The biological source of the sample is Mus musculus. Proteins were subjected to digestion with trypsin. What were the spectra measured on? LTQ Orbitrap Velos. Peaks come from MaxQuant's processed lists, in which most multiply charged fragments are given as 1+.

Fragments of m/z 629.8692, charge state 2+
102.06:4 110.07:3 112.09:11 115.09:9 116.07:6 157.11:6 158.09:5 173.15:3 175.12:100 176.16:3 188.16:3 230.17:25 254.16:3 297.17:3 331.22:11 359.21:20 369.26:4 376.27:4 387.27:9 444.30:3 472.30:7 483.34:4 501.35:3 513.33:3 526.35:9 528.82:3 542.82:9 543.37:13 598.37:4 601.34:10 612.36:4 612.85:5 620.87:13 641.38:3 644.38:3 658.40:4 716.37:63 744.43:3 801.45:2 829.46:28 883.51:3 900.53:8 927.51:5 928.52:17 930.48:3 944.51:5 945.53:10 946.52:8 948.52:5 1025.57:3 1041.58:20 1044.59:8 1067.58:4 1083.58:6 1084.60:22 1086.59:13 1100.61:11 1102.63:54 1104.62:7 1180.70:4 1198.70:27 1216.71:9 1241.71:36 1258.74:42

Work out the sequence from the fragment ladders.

Precursor m/z 629.8692 at 2+ works out to 1257.724 Da neutral mass.

y ladder (C-terminus first), start = water + proton (19.018):
y1 175.12: +156.10 = R
y2 331.22: +156.10 = R
y4 543.37: +212.15 = possibly L/I + V (order not shown)
y5 658.40: +115.03 = D
y7 900.53: +242.13 = possibly E + L/I (order not shown)
Interval from the last y ion to the full peptide (MH+): 358.20 = E with the terminal +229.16

Take a proton (1.007) as the start and read the b series from the N-terminus:
b1 359.21: +358.20 = E with the terminal +229.16
b2 472.30: +113.09 = L/I
b3 601.34: +129.04 = E
b4 716.37: +115.03 = D
b5 829.46: +113.09 = L/I
b6 928.52: +99.06 = V
Last b ion to MH+ minus water: 312.20 = perhaps R + R

[TMT6plex]-ELEDLVRR, calculated mass 1257.724 Da, is the peptide that was matched. Caveat: nothing in these steps tells L from I.

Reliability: 99%
Marked peaks: imm E = 102.06, imm R-NH3 = 112.09, y1-H2O = 157.11, y1-NH3 = 158.09, y1 = 175.12, tag ion = 230.17, y2 = 331.22, b1 = 359.21, internal LVR = 369.26, a2 = 444.30, b2 = 472.30, y4-NH3 = 526.35, b7²⁺ = 542.82, y4 = 543.37, b3 = 601.34, p-H2O²⁺ = 620.87, y5-NH3 = 641.38, y5 = 658.40, b4 = 716.37, a5 = 801.45, b5 = 829.46, y7-NH3 = 883.51, y7 = 900.53, b6 = 928.52, b7-NH3 = 1067.58, p = 1258.74